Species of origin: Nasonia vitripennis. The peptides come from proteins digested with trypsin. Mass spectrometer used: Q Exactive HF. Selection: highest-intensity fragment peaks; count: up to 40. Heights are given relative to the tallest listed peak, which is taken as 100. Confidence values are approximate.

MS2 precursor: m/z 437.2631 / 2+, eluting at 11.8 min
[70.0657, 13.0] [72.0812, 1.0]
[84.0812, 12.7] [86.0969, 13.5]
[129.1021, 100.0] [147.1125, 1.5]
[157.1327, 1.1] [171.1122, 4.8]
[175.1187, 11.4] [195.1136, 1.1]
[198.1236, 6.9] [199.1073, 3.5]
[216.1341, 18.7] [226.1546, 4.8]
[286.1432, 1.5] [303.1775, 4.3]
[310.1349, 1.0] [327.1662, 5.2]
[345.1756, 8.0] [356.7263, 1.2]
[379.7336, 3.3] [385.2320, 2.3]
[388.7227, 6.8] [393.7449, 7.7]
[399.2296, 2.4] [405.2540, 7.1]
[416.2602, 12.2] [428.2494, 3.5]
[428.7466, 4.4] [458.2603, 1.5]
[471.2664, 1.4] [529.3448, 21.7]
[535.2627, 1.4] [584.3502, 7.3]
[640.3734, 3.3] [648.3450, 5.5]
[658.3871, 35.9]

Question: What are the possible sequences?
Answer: SKEIIQR
Confidence: 0.99

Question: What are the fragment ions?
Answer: 84.0812 = imm K-NH3, 86.0969 = imm L/I, 175.1187 = y(1), 198.1236 = b(2)-H2O, 199.1073 = b(2)-NH3, 216.1341 = b(2), 303.1775 = y(2), 327.1662 = b(3)-H2O, 345.1756 = b(3), 385.2320 = y(6)-NH3++, 393.7449 = y(6)++, 416.2602 = y(3), 428.7466 = precursor-NH3++, 458.2603 = b(4), 529.3448 = y(4), 640.3734 = y(5)-H2O, 658.3871 = y(5)

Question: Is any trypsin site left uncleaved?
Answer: No cut occurred after K2, so the count is 1.